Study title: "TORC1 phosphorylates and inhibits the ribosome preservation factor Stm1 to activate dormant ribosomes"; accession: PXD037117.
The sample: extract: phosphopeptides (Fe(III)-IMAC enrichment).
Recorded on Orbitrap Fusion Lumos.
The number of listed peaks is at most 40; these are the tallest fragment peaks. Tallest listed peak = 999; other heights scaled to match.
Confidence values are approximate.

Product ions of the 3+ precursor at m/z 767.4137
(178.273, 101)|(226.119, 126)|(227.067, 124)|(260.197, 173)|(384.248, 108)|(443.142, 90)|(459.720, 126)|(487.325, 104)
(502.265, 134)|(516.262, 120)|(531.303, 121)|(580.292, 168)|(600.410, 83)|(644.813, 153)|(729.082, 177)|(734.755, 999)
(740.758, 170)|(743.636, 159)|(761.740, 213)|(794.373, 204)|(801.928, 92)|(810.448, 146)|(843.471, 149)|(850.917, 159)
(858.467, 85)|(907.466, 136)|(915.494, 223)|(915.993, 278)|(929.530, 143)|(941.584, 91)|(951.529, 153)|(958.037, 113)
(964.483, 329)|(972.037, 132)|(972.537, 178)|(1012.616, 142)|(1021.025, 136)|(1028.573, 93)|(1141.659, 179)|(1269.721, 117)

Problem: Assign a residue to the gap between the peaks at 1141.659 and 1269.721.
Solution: It works out to 128.062, which fits glutamine (Q) (residue mass 128.059).

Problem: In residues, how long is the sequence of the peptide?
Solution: 20 residues.

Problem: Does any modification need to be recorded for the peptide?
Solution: Yes: phosphorylation on S5.

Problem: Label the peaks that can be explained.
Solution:
- y2, 260.197
- y4, 487.325
- y5, 600.410
- y8, 941.584
- y9, 1012.616
- y10, 1141.659
- y11, 1269.721
- b3, 384.248
- b8(2+), 459.720
- b9(2+), 516.262
- b10(2+), 580.292
- b11(2+), 644.813
- b14(2+), 794.373
- b15(2+), 850.917
- b16(2+), 907.466
- b17(2+), 964.483
- b18(2+), 1021.025
- b10-98(2+), 531.303
- b15-98(2+), 801.928
- b16-98(2+), 858.467
- b17-98(2+), 915.494
- b18-98(2+), 972.037
- b19-98(2+), 1028.573
- p-98(3+), 734.755
- p-17(3+), 761.740
- b17-98(2+) M+1, 915.993
- b18-98(2+) M+1, 972.537

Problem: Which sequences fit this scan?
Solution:
- ARRPS[Phospho]VGNIQEANNLLNIIK | firm, 99%

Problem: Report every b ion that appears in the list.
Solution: b3, b8, b9, b10, b11, b14, b15, b16, b17 and b18.

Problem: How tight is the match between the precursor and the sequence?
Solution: Theoretical m/z 767.4127; mass error +1.3 ppm.